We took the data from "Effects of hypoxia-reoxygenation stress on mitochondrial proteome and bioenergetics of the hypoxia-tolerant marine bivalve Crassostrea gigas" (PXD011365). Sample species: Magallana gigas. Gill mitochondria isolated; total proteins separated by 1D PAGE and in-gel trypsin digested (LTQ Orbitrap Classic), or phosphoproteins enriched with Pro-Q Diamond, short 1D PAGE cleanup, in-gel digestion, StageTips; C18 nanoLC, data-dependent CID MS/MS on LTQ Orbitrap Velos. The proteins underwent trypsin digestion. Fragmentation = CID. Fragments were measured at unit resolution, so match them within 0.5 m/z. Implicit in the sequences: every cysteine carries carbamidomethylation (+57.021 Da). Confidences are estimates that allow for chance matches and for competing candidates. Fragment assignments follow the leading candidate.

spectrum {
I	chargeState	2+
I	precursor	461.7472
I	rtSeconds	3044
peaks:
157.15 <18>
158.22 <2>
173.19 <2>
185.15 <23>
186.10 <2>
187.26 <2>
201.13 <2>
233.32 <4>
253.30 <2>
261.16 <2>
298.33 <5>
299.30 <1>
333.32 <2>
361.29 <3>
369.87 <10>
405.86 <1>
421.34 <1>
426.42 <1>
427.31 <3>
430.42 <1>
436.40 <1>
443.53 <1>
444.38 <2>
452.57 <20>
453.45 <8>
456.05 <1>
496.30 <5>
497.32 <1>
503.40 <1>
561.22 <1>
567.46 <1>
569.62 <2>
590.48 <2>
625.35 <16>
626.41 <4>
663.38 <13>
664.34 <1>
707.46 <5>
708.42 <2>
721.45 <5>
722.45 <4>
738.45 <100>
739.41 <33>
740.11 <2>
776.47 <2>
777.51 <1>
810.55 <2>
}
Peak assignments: 333.32 is y3 | 496.30 is y4 | 625.35 is y5 | 738.45 is y6 | 369.87 is y6++ | 185.15 is b2 | 298.33 is b3 | 427.31 is b4 | 721.45 is y6-NH3 | 157.15 is a2 | 452.57 is parent-H2O++ | 497.32 is y4 M+1 | 626.41 is y5 M+1 | 739.41 is y6 M+1
Shortlist:
  AILEYGEK - 0.99
Modified residues: none
Chemical formula: C42H67N9O14
Error: -1.0 ppm
Explained intensity: 76%
Cleavages seen: 4 of 7
Neutral mass: 921.480 Da